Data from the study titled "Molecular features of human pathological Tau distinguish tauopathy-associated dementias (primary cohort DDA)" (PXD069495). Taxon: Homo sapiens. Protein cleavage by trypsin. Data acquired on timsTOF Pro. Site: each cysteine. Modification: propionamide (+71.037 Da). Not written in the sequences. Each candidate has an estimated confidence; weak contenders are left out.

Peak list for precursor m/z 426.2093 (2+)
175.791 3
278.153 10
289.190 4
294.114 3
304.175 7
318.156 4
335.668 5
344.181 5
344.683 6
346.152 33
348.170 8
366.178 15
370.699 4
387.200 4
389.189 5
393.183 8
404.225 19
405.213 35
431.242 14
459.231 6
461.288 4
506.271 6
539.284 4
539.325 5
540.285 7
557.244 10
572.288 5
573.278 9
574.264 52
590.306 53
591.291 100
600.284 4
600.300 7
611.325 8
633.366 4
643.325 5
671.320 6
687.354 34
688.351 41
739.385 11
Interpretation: [Gln->pyro-Glu]-QPHLDMK 98%
Elemental formula: C37H58N10O11S
Calculated monoisotopic mass: 850.4007 Da
Explained intensity: 29%
Cleavages seen: 5 of 6
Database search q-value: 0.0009
From protein: Peptidyl-prolyl cis-trans isomerase-like 3 (PPIL3, Q9H2H8)
Protein's organism: Homo sapiens
Measured neutral mass: 850.404 Da
Stretches of unproven order: M6-K7
Peak labels: [(278.15, "y2"), (393.18, "y3"), (506.27, "y4"), (643.33, "y5"), (370.70, "y6²⁺"), (346.15, "b3"), (459.23, "b4"), (574.26, "b5"), (557.24, "b5-NH3"), (318.16, "a3"), (431.24, "a4"), (366.18, "HLD internal")]